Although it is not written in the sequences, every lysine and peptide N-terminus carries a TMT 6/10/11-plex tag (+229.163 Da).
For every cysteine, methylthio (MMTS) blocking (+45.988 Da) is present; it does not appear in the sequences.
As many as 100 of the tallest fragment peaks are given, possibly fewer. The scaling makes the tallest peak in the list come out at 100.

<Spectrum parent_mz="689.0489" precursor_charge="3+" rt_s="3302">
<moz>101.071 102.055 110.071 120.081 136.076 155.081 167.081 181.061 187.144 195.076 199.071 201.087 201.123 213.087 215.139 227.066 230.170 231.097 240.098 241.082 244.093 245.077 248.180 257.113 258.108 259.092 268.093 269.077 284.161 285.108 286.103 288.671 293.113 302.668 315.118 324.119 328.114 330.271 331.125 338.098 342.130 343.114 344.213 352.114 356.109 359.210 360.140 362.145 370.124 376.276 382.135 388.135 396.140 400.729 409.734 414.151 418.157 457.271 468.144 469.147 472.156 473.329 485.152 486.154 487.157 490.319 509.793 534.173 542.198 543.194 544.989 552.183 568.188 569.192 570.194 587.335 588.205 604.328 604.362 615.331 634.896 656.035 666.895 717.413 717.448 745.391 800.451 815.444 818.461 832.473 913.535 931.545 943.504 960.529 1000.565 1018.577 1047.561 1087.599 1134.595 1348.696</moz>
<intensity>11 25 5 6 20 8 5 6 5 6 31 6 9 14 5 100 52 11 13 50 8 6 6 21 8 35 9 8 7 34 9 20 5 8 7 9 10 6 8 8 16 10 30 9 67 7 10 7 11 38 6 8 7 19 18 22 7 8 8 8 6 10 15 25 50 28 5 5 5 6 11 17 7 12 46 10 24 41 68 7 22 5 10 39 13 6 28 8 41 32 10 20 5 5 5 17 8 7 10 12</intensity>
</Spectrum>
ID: NPYITLSSQDINNK
Confidence: 99%
Modified residues: only the fixed ones
Formula: C85[13C]8H151N21[15N]2O29
Calculated monoisotopic mass: 2064.1257 Da
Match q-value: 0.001
Measured neutral mass: 2064.125 Da
Cleavage: one end was not made by the enzyme
Fragment ions:
101.071 → immonium Q
136.076 → immonium Y
230.170 → intact tag
331.125 → internal SQD
344.213 → b1
376.276 → y1
418.157 → internal SSQD
490.319 → y2
587.335 → y3-NH3
604.328 → b3
604.362 → y3
717.413 → b4
717.448 → y4
800.451 → b5-H2O
815.444 → y5-NH3
818.461 → b5
832.473 → y5
913.535 → b6-H2O
931.545 → b6
943.504 → y6-NH3
960.529 → y6
1000.565 → b7-H2O
1018.577 → b7
1047.561 → y7
1087.599 → b8-H2O
1134.595 → y8
1348.696 → b10

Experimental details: Organism: Mus musculus. Conditions of this sample: strain: C57BL/6J; material: quadriceps muscle; extract: TiO2 phosphopeptide enrichment (acetyl-lysine flow-through); sex: female; mixed groups: young, aged, aged + Corylin, pooled reference. Enzymatic digestion was performed using trypsin. The instrument used was Orbitrap Fusion Lumos.